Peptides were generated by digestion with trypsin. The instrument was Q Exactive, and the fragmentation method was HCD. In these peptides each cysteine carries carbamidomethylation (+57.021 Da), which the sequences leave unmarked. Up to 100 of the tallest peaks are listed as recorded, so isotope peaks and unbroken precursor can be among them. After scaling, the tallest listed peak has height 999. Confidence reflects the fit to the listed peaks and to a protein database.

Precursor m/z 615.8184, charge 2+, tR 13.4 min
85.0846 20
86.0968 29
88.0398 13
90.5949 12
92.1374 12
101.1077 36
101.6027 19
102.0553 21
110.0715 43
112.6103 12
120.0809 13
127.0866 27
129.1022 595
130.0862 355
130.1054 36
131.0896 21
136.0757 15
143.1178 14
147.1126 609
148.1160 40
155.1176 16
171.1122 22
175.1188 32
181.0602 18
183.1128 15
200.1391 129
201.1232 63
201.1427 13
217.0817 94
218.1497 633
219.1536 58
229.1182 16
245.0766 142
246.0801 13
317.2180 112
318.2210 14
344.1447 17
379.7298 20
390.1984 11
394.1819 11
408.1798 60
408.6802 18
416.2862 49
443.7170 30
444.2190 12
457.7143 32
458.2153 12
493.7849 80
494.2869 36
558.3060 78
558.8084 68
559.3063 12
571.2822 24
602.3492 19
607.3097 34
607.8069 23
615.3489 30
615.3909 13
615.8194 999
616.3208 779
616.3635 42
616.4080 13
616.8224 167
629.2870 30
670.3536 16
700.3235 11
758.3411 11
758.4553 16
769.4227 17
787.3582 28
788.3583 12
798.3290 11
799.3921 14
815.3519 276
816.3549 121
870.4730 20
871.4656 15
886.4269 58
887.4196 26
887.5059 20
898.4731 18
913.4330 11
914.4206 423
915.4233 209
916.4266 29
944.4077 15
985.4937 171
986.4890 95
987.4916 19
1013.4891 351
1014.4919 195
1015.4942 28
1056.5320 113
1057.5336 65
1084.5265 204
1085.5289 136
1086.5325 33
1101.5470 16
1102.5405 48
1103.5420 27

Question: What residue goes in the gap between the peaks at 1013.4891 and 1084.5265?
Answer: Observed 71.0374, residue mass 71.0371, matched to alanine (A).

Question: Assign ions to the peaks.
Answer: 147.1126 y1 +K, 218.1497 y2 +A, 317.2180 y3 +V, 416.2862 y4 +V, 602.3492 y6 +GE, 758.4553 y7 +R, 379.7298 y7^2, 493.7849 y9^2 +VE, 558.3060 y10^2 +E, 245.0766 b2 +DE, 344.1447 b3 +V, 629.2870 b5 +ER, 815.3519 b7 +GE, 408.1798 b7^2, 914.4206 b8 +V, 457.7143 b8^2, 1013.4891 b9 +V, 1084.5265 b10 +A, 129.1022 y1-H2O, 130.0862 y1-NH3, 200.1391 y2-H2O, 201.1232 y2-NH3, 870.4730 y8-NH3, 798.3290 b7-NH3, 88.0398 a1, 217.0817 a2, 787.3582 a7, 886.4269 a8, 985.4937 a9, 1056.5320 a10, 607.3097 prec-NH3^2, 615.8194 prec^2, 143.1178 int(VA-CO), 171.1122 int(VA), 229.1182 int(EV), 101.1077 imm K, 102.0553 imm E, 130.1054 y1-H2O M+1, 131.0896 y1-NH3 M+1, 148.1160 y1 M+1, 201.1427 y2-H2O M+1, 219.1536 y2 M+1, 246.0801 b2 M+1, 318.2210 y3 M+1, 408.6802 b7^2 M+1, 458.2153 b8^2 M+1, 494.2869 y9^2 M+1, 558.8084 y10^2 M+1, 559.3063 y10^2 M+2, 607.8069 prec-NH3^2 M+1, 616.3208 prec^2 M+1, 616.8224 prec^2 M+2, 788.3583 a7 M+1, 816.3549 b7 M+1, 915.4233 b8 M+1, 916.4266 b8 M+2, 986.4890 a9 M+1, 987.4916 a9 M+2, 1014.4919 b9 M+1, 1015.4942 b9 M+2, 1057.5336 a10 M+1, 1085.5289 b10 M+1, 1086.5325 b10 M+2

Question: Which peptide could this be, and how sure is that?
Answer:
1. DEVERGEVVAK (prob. 99%)